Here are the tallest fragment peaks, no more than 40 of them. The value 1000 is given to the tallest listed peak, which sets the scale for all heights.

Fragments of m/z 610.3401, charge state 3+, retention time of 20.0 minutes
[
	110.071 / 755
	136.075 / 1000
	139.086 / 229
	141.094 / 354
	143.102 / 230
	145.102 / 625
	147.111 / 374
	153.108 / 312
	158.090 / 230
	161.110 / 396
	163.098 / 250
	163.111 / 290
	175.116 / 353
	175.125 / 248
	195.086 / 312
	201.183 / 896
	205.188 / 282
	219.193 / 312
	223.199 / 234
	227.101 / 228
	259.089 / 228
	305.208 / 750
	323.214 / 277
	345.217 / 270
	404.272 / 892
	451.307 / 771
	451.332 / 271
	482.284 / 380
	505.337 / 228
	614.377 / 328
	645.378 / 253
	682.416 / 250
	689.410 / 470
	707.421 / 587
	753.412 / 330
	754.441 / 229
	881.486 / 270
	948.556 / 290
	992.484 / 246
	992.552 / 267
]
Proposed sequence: [iTRAQ8plex]-VTTTLQQASIHGLR - near certain, 99%
Modified residues: an iTRAQ 8-plex tag on the N-terminus; Molecular formula: C72[13C]7H137N24[15N]O24; Error: -26.7 ppm; Intensity explained: 41%; Cleavages seen: 9 of 13; Measured neutral mass: 1827.998 Da
What each peak is:
  110.07 imm H
  158.09 y1-NH3
  175.12 y1
  305.21 whole tag
  345.22 y3
  404.27 b1
  482.28 y4
  505.34 b2
  682.42 y6
  689.41 b4-H2O
  707.42 b4
  753.41 y7
  881.49 y8
  948.56 b6
  992.55 y9-NH3

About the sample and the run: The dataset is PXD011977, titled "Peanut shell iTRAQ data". The sample under study is from Arachis hypogaea. Conditions of this sample: run type: fraction series; material: shell; extract: high-pH reversed-phase peptide fraction; itraq channels: mixed treatment conditions. The proteins underwent trypsin digestion. The peptides were measured on TripleTOF 5600.